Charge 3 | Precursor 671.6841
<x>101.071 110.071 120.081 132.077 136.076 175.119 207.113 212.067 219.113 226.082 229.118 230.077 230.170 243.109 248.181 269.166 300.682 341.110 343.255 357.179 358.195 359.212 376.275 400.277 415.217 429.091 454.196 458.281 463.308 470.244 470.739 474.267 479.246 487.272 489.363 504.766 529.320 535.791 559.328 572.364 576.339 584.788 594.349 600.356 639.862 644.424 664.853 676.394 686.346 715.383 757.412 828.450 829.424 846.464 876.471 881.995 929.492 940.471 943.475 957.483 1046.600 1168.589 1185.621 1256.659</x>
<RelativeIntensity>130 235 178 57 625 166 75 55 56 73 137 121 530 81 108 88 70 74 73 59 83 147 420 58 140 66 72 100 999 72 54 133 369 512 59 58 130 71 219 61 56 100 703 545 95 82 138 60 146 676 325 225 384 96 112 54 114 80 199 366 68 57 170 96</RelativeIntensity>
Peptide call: [TMT6plex]-EQLDNQLDAYMSK[TMT6plex] (confident, 99%)
Elemental formula: C81[13C]8H143N19[15N]2O29S
Intensity explained: 64%
Bonds covered: 12 of 12
Observed mass: 2012.030 Da
Order not fixed by the main ion series: none
Fragment annotation: [(463.308, "y2"), (594.349, "y3"), (715.383, "b4"), (136.076, "imm Y"), (600.356, "b3"), (230.170, "tag ion"), (487.272, "b2"), (376.275, "y1"), (829.424, "b5"), (957.483, "b6"), (757.412, "y4"), (828.450, "y5"), (943.475, "y6"), (359.212, "b1"), (229.118, "internal-LD"), (101.071, "imm Q"), (230.077, "internal-DN"), (929.492, "a6"), (243.109, "internal-NQ"), (470.244, "b2-NH3"), (572.364, "a3"), (357.179, "internal-QLD"), (576.339, "y3-H2O")]

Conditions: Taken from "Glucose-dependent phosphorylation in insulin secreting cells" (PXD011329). The biological source of the sample is Rattus norvegicus. Sample details: strain: INS-1E; material: cell lysate; medium: Krebs-Ringer bicarbonate HEPES buffer; multiplexed conditions: high glucose 16.7 mM and low glucose 2.5 mM at 5, 30 and 60 min. The sample was digested using trypsin. Mass spectrometer used: LTQ Orbitrap Elite.